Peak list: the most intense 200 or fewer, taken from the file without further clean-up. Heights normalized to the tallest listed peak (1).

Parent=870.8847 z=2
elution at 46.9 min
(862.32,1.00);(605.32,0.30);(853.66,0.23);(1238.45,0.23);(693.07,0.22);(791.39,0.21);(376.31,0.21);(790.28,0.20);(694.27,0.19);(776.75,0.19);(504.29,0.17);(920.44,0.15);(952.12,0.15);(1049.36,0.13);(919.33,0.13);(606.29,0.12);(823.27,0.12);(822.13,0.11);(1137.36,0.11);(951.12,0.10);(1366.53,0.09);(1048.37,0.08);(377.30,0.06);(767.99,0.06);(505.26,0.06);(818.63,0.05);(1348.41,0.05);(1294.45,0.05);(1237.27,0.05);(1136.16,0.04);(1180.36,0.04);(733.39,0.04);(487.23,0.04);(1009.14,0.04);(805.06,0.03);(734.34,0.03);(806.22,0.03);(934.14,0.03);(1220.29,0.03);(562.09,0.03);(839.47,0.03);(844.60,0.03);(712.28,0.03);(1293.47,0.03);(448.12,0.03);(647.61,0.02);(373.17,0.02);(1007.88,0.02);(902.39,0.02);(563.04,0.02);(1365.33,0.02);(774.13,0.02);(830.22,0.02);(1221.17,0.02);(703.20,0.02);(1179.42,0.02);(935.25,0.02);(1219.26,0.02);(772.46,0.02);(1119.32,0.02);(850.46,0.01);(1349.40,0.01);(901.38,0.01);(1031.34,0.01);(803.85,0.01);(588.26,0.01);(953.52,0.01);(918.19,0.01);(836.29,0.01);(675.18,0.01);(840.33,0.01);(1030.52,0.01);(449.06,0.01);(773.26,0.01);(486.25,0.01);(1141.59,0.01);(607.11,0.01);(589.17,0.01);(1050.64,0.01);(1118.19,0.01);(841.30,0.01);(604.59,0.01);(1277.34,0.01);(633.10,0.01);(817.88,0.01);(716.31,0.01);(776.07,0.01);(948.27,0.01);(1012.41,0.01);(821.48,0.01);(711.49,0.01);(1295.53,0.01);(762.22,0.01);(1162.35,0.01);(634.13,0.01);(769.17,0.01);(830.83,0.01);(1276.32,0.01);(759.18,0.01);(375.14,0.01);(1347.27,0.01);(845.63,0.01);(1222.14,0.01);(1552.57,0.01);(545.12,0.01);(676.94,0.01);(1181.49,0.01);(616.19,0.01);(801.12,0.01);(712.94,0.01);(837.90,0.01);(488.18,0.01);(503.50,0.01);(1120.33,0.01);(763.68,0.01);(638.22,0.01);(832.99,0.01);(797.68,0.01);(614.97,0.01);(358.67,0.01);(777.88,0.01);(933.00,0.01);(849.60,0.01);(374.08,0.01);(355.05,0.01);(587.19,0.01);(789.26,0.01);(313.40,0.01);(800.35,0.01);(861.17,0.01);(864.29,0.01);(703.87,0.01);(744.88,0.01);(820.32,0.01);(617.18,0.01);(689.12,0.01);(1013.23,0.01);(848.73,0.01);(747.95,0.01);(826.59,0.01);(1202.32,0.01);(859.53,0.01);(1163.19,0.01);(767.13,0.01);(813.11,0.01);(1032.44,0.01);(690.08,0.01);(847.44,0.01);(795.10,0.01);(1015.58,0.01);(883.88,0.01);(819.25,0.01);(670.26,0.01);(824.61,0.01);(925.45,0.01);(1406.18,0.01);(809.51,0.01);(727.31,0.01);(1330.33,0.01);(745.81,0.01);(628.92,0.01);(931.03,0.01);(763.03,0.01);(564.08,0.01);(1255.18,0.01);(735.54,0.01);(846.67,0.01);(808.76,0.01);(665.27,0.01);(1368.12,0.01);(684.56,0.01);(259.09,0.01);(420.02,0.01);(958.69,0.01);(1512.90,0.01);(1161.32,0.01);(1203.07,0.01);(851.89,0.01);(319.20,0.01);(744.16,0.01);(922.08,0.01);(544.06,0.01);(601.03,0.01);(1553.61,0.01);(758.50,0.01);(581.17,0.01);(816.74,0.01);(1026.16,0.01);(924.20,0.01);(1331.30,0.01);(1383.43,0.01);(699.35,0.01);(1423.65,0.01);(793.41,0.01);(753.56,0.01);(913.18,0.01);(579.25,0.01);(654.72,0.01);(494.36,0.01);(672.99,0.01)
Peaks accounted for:
  376.31 y1 +K[+229.1629]
  504.29 y2 +Q
  605.32 y3 +T
  733.39 y4 +Q
  790.28 y5 +G
  919.33 y6 +E
  1048.37 y7 +E
  1293.47 y9 +NM
  776.75 y11²⁺ +EE
  448.12 b3 +[+42.0106]-M[+15.9949]EE
  562.09 b4 +N
  693.07 b5 +M
  822.13 b6 +E
  951.12 b7 +E
  1136.16 b9 +GQ
  1237.27 b10 +T
  487.23 y2-NH3
  805.06 b6-NH3
  934.14 b7-NH3
  1220.29 b10-NH3
  1348.41 b11-NH3
  377.30 y1+i
  449.06 b3+i
  488.18 y2-NH3+i
  505.26 y2+i
  606.29 y3+i
  935.25 b7-NH3+i
  1221.17 b10-NH3+i
  1349.40 b11-NH3+i
Proposed peptide: [+42.0106]-M[+15.9949]EENMEEGQTQK[+229.1629] (near certain)
Molecular formula: C66[13C]4H114N17[15N]O29S2
Calculated monoisotopic mass: 1739.7545 Da
Backbone bonds with an ion: 10 of 11
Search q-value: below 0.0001
Protein: Neuronal membrane glycoprotein M6-a (Gpm6a, P35802)
Position in protein: 1-12
Taxon: Mus musculus
Measured neutral mass: 1739.755 Da
Residues the ladder does not order: none

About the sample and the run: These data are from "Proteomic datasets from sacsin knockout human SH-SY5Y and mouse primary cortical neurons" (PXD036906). This sample is of Mus musculus origin. Protein cleavage by trypsin. The method of fragmentation was CID. Expect fragment mass errors of up to 0.5 m/z.